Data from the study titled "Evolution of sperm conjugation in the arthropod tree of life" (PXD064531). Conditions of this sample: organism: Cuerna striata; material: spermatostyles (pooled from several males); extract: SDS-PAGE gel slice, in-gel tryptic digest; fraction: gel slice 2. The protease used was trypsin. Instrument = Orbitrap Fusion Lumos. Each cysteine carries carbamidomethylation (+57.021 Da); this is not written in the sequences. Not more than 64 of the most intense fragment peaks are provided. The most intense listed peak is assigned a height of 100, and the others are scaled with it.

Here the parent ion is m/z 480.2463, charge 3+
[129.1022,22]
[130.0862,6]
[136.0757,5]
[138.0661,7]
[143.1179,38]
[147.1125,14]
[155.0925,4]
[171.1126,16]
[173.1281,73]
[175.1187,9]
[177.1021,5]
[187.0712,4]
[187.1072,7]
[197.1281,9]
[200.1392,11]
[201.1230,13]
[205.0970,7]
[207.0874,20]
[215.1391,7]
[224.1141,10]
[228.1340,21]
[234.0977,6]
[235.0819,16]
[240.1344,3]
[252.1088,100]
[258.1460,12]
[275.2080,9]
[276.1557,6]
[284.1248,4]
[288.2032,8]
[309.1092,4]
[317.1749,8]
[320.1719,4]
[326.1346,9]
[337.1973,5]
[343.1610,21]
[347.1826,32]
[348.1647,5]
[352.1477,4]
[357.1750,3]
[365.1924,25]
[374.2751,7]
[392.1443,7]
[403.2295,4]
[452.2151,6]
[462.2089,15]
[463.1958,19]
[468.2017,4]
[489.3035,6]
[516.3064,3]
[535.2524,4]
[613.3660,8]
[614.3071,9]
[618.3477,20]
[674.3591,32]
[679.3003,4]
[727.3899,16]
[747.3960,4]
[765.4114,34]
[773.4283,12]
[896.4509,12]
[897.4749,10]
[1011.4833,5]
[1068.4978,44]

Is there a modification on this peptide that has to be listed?
No, there is none to report.

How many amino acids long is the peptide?
The peptide is 13 residues long.

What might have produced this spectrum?
SLGLGDMFEDVKK (very strong, 99%)

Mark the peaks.
y1-H2O at 129.10, y1-NH3 at 130.09, y1 at 147.11, a2 at 173.13, b2 at 201.12, internal GLG at 228.13, b3-H2O at 240.13, b3 at 258.15, y2 at 275.21, internal GLGD at 343.16, y3 at 374.28, internal FED at 392.14, y4 at 489.30, y5 at 618.35, y6-H2O at 747.40, y6 at 765.41, y7 at 896.45, y8 at 1011.48, y9 at 1068.50

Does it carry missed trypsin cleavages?
The count is 1, after K12.